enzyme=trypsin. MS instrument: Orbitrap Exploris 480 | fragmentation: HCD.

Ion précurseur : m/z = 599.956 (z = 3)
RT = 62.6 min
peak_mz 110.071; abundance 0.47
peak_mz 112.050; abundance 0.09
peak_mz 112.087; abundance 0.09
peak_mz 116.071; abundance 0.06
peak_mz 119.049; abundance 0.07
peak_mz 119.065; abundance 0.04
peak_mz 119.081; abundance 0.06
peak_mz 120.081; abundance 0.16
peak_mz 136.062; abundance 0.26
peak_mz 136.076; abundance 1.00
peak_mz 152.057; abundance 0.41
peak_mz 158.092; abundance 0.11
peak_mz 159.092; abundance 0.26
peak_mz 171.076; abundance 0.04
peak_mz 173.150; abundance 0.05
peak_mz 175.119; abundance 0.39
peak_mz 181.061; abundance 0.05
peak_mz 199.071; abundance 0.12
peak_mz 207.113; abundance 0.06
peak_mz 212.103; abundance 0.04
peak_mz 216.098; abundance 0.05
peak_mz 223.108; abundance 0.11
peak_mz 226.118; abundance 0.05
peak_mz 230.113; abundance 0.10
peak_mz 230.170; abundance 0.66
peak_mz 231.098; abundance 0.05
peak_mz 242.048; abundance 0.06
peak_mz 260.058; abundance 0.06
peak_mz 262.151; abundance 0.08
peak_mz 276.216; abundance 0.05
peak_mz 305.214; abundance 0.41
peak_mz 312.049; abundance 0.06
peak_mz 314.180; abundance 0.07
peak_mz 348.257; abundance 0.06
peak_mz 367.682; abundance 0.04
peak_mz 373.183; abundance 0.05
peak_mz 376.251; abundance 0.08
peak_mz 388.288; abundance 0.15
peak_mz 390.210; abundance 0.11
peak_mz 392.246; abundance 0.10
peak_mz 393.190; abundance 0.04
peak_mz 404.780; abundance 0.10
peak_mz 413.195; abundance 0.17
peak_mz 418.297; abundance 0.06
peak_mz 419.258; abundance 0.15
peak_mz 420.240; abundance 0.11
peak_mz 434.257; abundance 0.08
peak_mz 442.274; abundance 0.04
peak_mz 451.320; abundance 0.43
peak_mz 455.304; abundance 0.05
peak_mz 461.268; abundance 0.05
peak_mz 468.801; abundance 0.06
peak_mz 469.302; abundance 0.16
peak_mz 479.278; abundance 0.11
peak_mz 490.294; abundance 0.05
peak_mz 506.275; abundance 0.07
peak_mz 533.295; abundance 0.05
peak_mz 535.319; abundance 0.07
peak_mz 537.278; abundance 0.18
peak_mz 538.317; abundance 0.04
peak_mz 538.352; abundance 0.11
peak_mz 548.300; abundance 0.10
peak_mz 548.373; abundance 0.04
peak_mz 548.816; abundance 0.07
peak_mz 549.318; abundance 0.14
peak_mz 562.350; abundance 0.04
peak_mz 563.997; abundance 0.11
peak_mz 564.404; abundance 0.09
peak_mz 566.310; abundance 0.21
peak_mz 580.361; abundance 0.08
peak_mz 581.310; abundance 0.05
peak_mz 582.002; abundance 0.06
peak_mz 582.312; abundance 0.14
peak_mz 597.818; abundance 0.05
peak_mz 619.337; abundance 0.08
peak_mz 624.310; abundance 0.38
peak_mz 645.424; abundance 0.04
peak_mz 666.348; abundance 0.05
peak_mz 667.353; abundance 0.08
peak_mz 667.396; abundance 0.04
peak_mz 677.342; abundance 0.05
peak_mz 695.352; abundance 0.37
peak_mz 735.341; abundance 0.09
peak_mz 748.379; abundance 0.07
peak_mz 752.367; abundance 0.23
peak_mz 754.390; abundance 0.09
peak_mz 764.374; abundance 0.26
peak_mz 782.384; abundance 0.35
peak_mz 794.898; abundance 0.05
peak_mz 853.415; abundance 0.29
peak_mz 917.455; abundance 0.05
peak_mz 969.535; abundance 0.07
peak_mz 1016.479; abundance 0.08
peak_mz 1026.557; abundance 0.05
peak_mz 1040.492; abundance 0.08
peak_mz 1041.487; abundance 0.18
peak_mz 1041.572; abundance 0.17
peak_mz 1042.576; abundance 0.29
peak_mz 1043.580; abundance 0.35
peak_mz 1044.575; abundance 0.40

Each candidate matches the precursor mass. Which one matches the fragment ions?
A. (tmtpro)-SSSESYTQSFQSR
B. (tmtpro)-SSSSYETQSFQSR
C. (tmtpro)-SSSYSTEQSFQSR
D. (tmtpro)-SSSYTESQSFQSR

Candidate A: (tmtpro)-SSSESYTQSFQSR.

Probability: 99%
Fragment annotation: y1 175.119 | y2 262.151 | y3 390.210 | y4 537.278 | y5 624.310 | y6 752.367 | y7 853.415 | y8 1016.479 | b1 392.246 | b2 479.278 | b3 566.310 | b4 695.352 | b5 782.384 | y1-NH3 158.092 | y3-NH3 373.183 | y6-NH3 735.341 | y6-H2O++ 367.682 | b2-H2O 461.268 | b3-H2O 548.300 | b4-H2O 677.342 | b5-H2O 764.374 | a3 538.317 | a4 667.353 | a5 754.390 | imm(R-NH3) 112.087 | imm(F) 120.081 | imm(Y) 136.076 | whole tag 305.214